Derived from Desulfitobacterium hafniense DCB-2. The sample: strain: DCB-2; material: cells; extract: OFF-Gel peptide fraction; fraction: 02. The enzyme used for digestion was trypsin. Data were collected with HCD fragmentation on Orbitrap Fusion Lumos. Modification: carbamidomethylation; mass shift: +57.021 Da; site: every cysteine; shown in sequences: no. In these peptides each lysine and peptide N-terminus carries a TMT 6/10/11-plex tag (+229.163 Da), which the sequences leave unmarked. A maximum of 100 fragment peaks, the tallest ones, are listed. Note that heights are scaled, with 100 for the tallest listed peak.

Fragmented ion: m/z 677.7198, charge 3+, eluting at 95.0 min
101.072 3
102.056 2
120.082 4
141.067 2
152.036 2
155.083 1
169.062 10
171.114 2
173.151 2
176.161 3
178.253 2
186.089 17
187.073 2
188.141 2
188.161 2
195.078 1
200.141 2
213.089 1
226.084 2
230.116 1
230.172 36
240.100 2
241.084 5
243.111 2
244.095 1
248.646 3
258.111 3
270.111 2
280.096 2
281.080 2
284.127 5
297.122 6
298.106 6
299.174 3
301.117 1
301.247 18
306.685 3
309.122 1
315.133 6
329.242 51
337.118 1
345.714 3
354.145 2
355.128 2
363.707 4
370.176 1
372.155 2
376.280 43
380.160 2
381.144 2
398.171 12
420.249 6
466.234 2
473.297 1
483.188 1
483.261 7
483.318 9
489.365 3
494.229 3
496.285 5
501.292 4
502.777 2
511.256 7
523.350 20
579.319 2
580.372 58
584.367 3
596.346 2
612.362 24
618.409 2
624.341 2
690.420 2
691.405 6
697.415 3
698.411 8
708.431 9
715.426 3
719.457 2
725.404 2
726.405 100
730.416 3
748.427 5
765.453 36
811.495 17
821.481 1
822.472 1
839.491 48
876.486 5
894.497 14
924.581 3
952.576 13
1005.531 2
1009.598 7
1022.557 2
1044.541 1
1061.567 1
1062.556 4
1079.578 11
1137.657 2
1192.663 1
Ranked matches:
* VPGENLLGQEGQGFK | confident
PTMs: only the fixed ones | Chemical formula: C85[13C]8H149N21[15N]2O27 | Calculated monoisotopic mass: 2030.1202 Da | Precursor error: +8.5 ppm | Intensity explained: 86% | Backbone bonds with an ion: 13 of 14 | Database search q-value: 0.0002
Explained peaks: b5 726.405; y3 580.372; b1 329.242; b6 839.491; y1 376.280; y5 765.453; intact tag 230.172; b4 612.362; y2 523.350; a1 301.247; a6 811.495; internal-GQ 186.089; y6 894.497; b7 952.576; internal-PGEN 398.171; y8 1079.578; internal-GE-H2O 169.062; b3 483.318; y4 708.431; a5 698.411; b8 1009.598; internal-PGENL 511.256; internal-GQE 315.133; y4-NH3 691.405; internal-GQE-H2O 297.122; internal-PGE 284.127; y6-H2O 876.486; y5-NH3 748.427; y8-NH3 1062.556; imm F 120.082; a4 584.367; internal-QE 258.111; imm Q 101.072; internal-LGQ 299.174; a7 924.581; y7-NH3 1005.531; internal-EN-H2O 226.084; internal-QE-H2O 240.100; y7 1022.557; internal-LG 171.114; internal-PGENLL 624.341; imm E 102.056; b9 1137.657; internal-GQEG 372.155; internal-GQG 243.111; y7-H2O²⁺ 502.777; y4-H2O 690.420; internal-GE 187.073; internal-QE-CO 230.116; internal-PG 155.083; internal-EN 244.095; internal-GEN 301.117; y9 1192.663; b6-NH3 822.472; b6-H2O 821.481; y8-H2O 1061.567